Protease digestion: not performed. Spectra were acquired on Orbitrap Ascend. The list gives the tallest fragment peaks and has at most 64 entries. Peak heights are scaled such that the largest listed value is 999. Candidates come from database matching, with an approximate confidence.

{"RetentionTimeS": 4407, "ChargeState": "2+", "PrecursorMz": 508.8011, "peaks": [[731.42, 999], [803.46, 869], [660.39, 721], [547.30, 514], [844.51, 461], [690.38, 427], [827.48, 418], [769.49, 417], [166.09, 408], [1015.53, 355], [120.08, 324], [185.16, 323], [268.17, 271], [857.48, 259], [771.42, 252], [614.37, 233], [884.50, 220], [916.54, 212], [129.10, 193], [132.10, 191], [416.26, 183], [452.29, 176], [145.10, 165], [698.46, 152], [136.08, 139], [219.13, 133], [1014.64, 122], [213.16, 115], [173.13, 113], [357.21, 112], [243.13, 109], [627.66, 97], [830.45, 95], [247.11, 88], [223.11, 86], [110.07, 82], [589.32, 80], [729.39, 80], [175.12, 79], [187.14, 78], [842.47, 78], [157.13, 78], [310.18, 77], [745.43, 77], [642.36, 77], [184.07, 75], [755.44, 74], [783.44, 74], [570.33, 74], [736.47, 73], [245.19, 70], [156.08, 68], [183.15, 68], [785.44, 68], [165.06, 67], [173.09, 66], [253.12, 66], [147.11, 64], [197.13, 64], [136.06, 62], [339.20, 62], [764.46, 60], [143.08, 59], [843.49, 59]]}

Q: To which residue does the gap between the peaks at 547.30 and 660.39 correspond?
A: The step is 113.09; leucine or isoleucine (L/I) has residue mass 113.08 and matches it.

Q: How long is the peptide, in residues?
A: Residue count: 9.

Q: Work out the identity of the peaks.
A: y1 175.12; y3 416.26; y4 547.30; y5 660.39; y6 731.42; y7 844.51; b2 173.09; b4 357.21; y7-NH3 827.48; b3-H2O 268.17; b4-H2O 339.20; b5-H2O 452.29; a2 145.10

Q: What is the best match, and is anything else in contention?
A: ATIALMIQR (99%)

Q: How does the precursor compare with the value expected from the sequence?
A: Computed m/z 508.7997, giving +2.8 ppm error.

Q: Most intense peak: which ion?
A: What appears at m/z 731.42 is y6, namely the last 6 residues (ALMIQR), charge 1+.